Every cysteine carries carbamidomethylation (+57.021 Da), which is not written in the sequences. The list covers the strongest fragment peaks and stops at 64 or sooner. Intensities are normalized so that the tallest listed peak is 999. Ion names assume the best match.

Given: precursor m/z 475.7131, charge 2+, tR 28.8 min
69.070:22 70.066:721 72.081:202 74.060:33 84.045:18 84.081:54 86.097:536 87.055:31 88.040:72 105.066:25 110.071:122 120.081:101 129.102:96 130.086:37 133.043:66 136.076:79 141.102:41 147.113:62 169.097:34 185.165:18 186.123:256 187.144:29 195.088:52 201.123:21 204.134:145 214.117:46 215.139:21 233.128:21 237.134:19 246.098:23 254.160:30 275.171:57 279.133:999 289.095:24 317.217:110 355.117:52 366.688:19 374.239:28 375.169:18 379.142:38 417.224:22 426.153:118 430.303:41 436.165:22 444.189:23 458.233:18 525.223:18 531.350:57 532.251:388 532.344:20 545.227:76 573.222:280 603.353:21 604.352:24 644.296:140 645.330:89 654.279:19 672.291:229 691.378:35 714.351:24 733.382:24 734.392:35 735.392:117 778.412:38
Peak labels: 279.133 y2 | 195.088 b2 | 355.117 b3 | 426.153 b4 | 573.222 b5 | 672.291 b6 | 654.279 b6-H2O | 545.227 a5 | 644.296 a6 | 289.095 GCA internal | 379.142 CAF internal | 436.165 GCAF internal | 70.066 immonium P | 72.081 immonium V | 110.071 immonium H | 120.081 immonium F | 133.043 immonium C(cam) | 136.076 immonium Y
Match: HGCAFVPY
Certainty: 90%
Mods: only the fixed ones
Elemental formula: C44H59N11O11S
Theoretical neutral mass: 949.4116 Da
Error: +0.0 ppm
Intensity explained: 53%
Bond coverage: 5 of 7
Protein's organism: Nezara viridula
Termini: one end was not made by the enzyme
Order not fixed by the main ion series: H1-G2, P7-Y8

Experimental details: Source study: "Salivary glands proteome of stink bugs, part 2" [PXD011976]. Sample organism: Nezara viridula. Sample details: material: salivary glands; sex and stage: mature female; extract: soluble protein extract, trypsin digest. Digest: trypsin. The instrument used was Q Exactive Plus.